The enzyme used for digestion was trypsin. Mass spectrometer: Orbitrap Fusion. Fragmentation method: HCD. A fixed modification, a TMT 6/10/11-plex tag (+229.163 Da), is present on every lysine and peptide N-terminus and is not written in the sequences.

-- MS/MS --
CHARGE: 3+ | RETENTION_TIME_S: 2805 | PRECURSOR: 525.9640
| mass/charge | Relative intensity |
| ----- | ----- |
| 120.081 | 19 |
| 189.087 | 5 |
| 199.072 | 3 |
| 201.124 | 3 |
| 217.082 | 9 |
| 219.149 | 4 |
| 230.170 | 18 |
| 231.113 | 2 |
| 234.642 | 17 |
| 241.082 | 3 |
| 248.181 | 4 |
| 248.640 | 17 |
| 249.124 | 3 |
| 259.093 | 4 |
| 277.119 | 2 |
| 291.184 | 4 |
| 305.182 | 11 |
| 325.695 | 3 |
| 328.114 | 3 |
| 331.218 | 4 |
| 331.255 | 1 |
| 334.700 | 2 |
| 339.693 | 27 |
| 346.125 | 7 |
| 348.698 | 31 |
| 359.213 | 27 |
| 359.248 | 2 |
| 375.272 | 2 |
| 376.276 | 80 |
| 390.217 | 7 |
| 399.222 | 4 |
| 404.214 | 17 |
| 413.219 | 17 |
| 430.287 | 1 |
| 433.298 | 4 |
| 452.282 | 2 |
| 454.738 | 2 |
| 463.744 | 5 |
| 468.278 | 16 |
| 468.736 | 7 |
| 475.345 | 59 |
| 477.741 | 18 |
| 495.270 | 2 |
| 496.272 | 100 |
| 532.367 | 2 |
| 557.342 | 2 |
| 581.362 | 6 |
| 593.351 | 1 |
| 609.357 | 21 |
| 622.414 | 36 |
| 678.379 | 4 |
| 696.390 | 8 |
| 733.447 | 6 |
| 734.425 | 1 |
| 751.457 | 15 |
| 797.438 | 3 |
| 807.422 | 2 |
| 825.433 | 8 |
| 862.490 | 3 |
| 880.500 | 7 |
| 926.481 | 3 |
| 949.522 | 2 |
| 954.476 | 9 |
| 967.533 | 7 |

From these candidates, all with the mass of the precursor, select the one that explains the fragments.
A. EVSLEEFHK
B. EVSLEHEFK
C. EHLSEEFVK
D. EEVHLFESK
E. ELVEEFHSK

Option C. Count of matched b and y ions: 2 for A, 2 for B, 17 for C, 2 for D and 2 for E.

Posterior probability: 99%
Fragment annotation: imm(F) at 120.081, internal SE-CO at 189.087, internal SE-H2O at 199.072, internal LS at 201.124, internal SE at 217.082, intact tag at 230.170, internal EE-H2O at 241.082, b2(2+) at 248.640, internal EF-CO at 249.124, internal EE at 259.093, internal EF at 277.119, b3(2+) at 305.182, internal SEE-H2O at 328.114, a1 at 331.218, b4-H2O(2+) at 339.693, internal SEE at 346.125, b4(2+) at 348.698, b1 at 359.213, y1-NH3 at 359.248, y1 at 376.276, b5-H2O(2+) at 404.214, b5(2+) at 413.219, a2 at 468.278, b6-H2O(2+) at 468.736, y2 at 475.345, b6(2+) at 477.741, b2 at 496.272, a3 at 581.362, b3 at 609.357, y3 at 622.414, b4-H2O at 678.379, b4 at 696.390, y4-H2O at 733.447, y4-NH3 at 734.425, y4 at 751.457, a5 at 797.438, b5-H2O at 807.422, b5 at 825.433, y5-H2O at 862.490, y5 at 880.500, a6 at 926.481, y6-H2O at 949.522, b6 at 954.476, y6 at 967.533